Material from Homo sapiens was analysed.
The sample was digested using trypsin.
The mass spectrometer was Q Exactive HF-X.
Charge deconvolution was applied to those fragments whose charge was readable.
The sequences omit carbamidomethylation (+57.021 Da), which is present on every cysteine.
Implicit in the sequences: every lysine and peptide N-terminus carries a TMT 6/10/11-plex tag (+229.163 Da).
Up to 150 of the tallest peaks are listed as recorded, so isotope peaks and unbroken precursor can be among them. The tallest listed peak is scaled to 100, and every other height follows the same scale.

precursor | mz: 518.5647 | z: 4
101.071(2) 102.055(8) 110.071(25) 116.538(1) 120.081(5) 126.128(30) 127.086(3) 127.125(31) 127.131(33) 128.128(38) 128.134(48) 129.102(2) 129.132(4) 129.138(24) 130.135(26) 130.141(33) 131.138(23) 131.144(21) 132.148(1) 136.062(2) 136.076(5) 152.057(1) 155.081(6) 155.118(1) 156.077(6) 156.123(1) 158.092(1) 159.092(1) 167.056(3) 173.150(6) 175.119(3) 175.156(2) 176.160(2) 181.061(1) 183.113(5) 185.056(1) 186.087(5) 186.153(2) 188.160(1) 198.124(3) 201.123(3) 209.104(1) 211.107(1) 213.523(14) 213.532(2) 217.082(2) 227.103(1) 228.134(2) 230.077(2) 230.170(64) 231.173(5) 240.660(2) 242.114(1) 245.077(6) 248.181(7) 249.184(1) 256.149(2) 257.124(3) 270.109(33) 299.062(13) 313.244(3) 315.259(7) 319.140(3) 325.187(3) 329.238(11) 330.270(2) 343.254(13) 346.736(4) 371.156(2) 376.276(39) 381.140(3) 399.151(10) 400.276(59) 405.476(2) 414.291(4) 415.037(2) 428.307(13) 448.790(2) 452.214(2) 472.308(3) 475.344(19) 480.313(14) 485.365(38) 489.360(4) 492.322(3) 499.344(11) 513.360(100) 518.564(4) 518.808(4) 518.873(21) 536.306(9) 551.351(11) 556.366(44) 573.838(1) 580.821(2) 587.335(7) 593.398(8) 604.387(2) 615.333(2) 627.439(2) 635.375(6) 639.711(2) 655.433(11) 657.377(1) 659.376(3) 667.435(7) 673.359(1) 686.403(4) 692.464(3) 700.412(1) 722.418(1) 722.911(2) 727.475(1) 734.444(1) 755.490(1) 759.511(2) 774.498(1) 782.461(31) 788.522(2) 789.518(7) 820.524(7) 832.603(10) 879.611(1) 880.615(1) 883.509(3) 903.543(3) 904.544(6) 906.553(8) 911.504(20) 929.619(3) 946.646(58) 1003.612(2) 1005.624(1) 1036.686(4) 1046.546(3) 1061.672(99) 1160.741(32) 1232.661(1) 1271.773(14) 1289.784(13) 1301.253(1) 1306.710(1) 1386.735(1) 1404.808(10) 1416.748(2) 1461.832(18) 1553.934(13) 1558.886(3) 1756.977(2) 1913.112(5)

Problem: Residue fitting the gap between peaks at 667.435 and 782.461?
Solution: The residue matching the gap of 115.026 is aspartate (D), residue mass 115.027.

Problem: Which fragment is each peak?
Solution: 376.28 y(1); 475.34 y(2); 832.60 y(3); 946.65 y(4); 1061.67 y(5); 1160.74 y(6); 1289.78 y(7); 1404.81 y(8); 1461.83 y(9); 1558.89 y(10); 343.25 b(1); 400.28 b(2); 513.36 b(3); 667.44 b(5); 782.46 b(6); 911.50 b(7); 929.62 y(4)-NH3; 1271.77 y(7)-H2O; 722.42 y(9)-H2O²⁺; 722.91 y(9)-NH3²⁺; 315.26 a(1); 485.37 a(3); 883.51 a(7); 518.56 precursor⁴⁺; 127.09 int PG-CO; 155.08 int PG; 217.08 int DE-CO; 230.08 int DN; 245.08 int DE; 270.11 int PGD; 325.19 int GLPG; 399.15 int PGDE; 472.31 int NK; 587.34 int DNK; 686.40 int VDNK; 102.06 imm(E); 230.17 tag ion; 126.13 reporter ion; 127.13 reporter ion; 127.13 reporter ion; 128.13 reporter ion; 128.13 reporter ion; 129.13 reporter ion; 129.14 reporter ion; 130.14 reporter ion; 130.14 reporter ion; 131.14 reporter ion; 131.14 reporter ion; 132.15 reporter ion isotope; 231.17 tag ion isotope

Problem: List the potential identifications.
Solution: LGLPGDEVDNKVK
Probability: 99%
Could also be: -

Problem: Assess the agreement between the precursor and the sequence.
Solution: A theoretical m/z of 518.5646 puts the error at +0.2 ppm.

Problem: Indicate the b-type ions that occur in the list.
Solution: b1, b2, b3, b5, b6 and b7.

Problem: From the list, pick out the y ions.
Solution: y1, y2, y3, y4, y5, y6, y7, y8, y9 and y10.